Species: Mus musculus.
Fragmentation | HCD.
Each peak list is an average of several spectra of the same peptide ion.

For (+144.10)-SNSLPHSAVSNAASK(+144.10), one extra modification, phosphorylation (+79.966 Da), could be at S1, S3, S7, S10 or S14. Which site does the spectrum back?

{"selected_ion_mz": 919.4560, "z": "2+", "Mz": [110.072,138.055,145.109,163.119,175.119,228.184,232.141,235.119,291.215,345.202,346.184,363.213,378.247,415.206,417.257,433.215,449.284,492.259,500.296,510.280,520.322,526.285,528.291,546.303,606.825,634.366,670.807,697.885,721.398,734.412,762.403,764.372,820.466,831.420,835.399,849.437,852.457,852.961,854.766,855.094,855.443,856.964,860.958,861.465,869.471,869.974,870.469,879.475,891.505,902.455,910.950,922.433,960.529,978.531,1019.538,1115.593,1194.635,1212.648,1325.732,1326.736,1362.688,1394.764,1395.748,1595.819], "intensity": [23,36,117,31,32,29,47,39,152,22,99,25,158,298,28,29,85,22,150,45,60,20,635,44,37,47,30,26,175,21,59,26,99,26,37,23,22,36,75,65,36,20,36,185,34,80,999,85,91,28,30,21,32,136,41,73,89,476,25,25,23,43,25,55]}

Evidence: b1 at 232.141 and b2 at 346.184. Fits S3. Does not fit S1. There is a fit between y9 at 978.531, y10 at 1115.593 and y11 at 1212.648 and S3, and none between y9 at 978.531, y10 at 1115.593 and y11 at 1212.648 and S7. The observation of y6 at 721.398, y9 at 978.531 and y11 at 1212.648 is consistent with S3 and inconsistent with S10. The modified site is S3, giving (+144.10)-SNS(+79.97)LPHSAVSNAASK(+144.10).

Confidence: 99%
Assignments: 110.072 immonium H, 145.109 tag ion, 232.141 b1, 235.119 PH internal, 291.215 y1, 346.184 b2, 378.247 y2, 415.206 b3-98, 449.284 y3, 492.259 PHSAV internal, 520.322 y4, 528.291 b4-98, 606.825 y11^2, 634.366 y5, 697.885 y13-98^2, 721.398 y6, 762.403 b6-98, 820.466 y7, 849.437 b7-98, 870.469 precursor-98^2, 891.505 y8, 910.950 precursor-17^2, 960.529 y9-18, 978.531 y9, 1019.538 b9-98, 1115.593 y10, 1194.635 y11-18, 1212.648 y11, 1325.732 y12, 1326.736 y12 isotope, 1362.688 b13-98, 1394.764 y13-98, 1395.748 y13-98 isotope